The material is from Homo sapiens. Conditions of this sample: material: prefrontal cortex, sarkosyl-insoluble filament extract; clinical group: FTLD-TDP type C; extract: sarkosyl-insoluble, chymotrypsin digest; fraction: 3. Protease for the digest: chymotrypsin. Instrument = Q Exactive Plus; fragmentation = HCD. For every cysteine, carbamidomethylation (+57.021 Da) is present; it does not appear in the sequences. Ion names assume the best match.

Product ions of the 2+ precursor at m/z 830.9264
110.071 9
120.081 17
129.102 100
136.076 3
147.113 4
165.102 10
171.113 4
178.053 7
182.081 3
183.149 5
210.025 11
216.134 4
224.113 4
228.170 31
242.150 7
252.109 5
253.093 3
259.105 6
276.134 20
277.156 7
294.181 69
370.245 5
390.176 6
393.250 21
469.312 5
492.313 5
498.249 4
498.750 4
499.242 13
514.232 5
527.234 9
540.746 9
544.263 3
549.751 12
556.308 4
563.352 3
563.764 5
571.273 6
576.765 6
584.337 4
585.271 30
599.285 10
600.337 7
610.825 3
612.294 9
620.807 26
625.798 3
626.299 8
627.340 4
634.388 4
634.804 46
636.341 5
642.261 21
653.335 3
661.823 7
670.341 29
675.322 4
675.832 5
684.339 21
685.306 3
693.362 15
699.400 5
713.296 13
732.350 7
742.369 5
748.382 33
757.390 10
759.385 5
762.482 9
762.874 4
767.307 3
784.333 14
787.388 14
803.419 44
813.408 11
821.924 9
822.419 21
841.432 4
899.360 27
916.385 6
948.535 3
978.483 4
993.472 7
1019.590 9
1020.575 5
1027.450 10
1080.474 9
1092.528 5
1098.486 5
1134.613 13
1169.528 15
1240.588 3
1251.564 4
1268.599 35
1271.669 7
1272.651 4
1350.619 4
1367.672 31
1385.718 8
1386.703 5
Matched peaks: 294.181 [y2] | 393.250 [y3] | 492.313 [y4] | 563.352 [y5] | 634.388 [y6] | 762.482 [y7] | 948.535 [y9] | 1019.590 [y10] | 1134.613 [y11] | 1271.669 [y12] | 636.341 [y12 2+] | 1385.718 [y13] | 693.362 [y13 2+] | 757.390 [y14 2+] | 276.134 [b2] | 390.176 [b3] | 527.234 [b4] | 642.261 [b5] | 713.296 [b6] | 784.333 [b7] | 899.360 [b8] | 1027.450 [b9] | 514.232 [b9 2+] | 1098.486 [b10] | 549.751 [b10 2+] | 1169.528 [b11] | 585.271 [b11 2+] | 1268.599 [b12] | 634.804 [b12 2+] | 1367.672 [b13] | 684.339 [b13 2+] | 748.382 [b14 2+] | 277.156 [y2-NH3] | 627.340 [y12-H2O 2+] | 259.105 [b2-NH3] | 767.307 [b7-NH3] | 1080.474 [b10-H2O] | 540.746 [b10-H2O 2+] | 1251.564 [b12-NH3] | 625.798 [b12-H2O 2+] | 626.299 [b12-NH3 2+] | 675.322 [b13-H2O 2+] | 675.832 [b13-NH3 2+] | 499.242 [a4] | 685.306 [a6] | 821.924 [p-H2O 2+] | 822.419 [p-NH3 2+] | 171.113 [internal-AV] | 224.113 [internal-NH-CO] | 228.170 [internal-VK] | 242.150 [internal-AAV] | 252.109 [internal-NH] | 253.093 [internal-HD] | 370.245 [internal-KAAV] | 110.071 [imm H] | 120.081 [imm F]
Suggested sequence: FQNHDAADKAAVVKF
Match probability: 99%
Modifications: none
Formula: C75H113N21O22
Monoisotopic mass: 1659.8369 Da
Precursor error: +0.8 ppm
Backbone bonds with an ion: 14 of 14
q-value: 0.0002
From protein: Heterogeneous nuclear ribonucleoprotein A0 (HNRNPA0, Q13151)
Taxon: Homo sapiens
Stretches of unproven order: none